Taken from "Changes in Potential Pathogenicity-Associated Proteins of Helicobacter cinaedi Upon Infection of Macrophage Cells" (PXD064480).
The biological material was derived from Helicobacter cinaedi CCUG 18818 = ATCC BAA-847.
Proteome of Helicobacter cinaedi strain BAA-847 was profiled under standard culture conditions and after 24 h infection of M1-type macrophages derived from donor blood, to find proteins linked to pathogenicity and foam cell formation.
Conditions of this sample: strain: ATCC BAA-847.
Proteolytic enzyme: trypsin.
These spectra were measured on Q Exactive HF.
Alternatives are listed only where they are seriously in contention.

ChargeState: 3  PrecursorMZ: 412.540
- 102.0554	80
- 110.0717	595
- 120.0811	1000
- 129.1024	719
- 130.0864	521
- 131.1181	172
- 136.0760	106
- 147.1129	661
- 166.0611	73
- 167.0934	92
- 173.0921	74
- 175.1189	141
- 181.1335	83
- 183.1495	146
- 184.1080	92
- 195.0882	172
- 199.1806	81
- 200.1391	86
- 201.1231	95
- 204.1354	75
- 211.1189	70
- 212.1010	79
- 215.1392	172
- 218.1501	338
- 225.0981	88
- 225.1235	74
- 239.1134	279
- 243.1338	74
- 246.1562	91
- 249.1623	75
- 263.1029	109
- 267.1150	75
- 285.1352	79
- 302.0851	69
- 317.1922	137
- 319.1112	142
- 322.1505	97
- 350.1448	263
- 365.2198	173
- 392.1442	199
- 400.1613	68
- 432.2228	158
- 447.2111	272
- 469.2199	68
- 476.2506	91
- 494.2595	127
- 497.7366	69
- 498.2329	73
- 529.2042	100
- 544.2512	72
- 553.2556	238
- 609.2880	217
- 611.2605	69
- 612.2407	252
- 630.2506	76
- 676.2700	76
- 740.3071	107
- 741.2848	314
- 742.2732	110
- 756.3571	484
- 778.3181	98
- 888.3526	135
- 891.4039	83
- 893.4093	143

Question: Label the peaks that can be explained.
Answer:
y1 +K 147.1129
y2 +A 218.1501
y3 +F 365.2198
y4 +E 494.2595
y5 +D 609.2880
y6 +F 756.3571
y7 +H 893.4093
y7 2+ 447.2111
y8 2+ +T 497.7366
y1-H2O 129.1024
y1-NH3 130.0864
y2-H2O 200.1391
y2-NH3 201.1231
y4-H2O 476.2506
y9-NH3 2+ 553.2556
b2-NH3 225.1235
TH-CO internal 211.1189
TH internal 239.1134
FD internal 263.1029
HF internal 285.1352
FDE internal 392.1442
HFD internal 400.1613
HFDE internal 529.2042
imm E 102.0554
imm H 110.0717
imm F 120.0811

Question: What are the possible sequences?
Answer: LQTHFDEFAK
Estimated probability: 99%
Other contenders: none close

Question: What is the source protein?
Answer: Arylsulfatase (HCBAA847_1896, A0AAI8QGX2), residues 211 to 220.